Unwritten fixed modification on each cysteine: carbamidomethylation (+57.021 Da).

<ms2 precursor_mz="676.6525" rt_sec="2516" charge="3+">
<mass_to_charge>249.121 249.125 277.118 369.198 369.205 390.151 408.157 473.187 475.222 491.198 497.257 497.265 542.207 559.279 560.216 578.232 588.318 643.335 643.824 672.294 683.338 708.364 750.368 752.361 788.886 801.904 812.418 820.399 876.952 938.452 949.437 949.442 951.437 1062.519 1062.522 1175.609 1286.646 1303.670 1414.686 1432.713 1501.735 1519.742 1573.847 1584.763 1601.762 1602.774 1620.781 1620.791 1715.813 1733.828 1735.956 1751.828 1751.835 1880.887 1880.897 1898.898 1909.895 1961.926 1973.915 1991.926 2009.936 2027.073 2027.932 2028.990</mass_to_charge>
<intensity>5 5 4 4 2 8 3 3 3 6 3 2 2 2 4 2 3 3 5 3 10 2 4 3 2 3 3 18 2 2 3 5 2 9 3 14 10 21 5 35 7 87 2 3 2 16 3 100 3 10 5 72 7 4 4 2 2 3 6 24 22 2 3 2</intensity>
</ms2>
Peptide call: Q(+0.98)FMTSEQLLEHWQGHR
Confidence: very high, 99%
Chemical formula: C89H130N26O27S
Monoisotopic mass: 2026.9319 Da
Error: +1.8 ppm
Intensity explained: 75%
Bonds covered: 13 of 15
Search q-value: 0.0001
Peak labels: a(2) at 249.125; b(2) at 277.118; y(3) at 369.198; b(3)-H2O at 390.151; b(3) at 408.157; y(7)++ at 475.222; b(4)-H2O at 491.198; y(4) at 497.257; b(5)-H2O at 578.232; y(10)-H2O++ at 643.335; y(10)-NH3++ at 643.824; y(5) at 683.338; y(6) at 820.399; y(7) at 949.437; y(8) at 1062.522; y(9) at 1175.609; y(10)-NH3 at 1286.646; y(10) at 1303.670; y(11)-H2O at 1414.686; y(11) at 1432.713; y(12)-H2O at 1501.735; y(12) at 1519.742; y(13)-H2O at 1602.774; y(13) at 1620.791; y(14)-H2O at 1733.828; y(14) at 1751.828; y(15)-H2O at 1880.887; y(15) at 1898.898; parent at 2027.932

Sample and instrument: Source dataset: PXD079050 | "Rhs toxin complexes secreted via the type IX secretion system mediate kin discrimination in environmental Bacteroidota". Source species: Chryseobacterium nematophagum. Enzyme used for proteolysis: trypsin. MS used: timsTOF HT.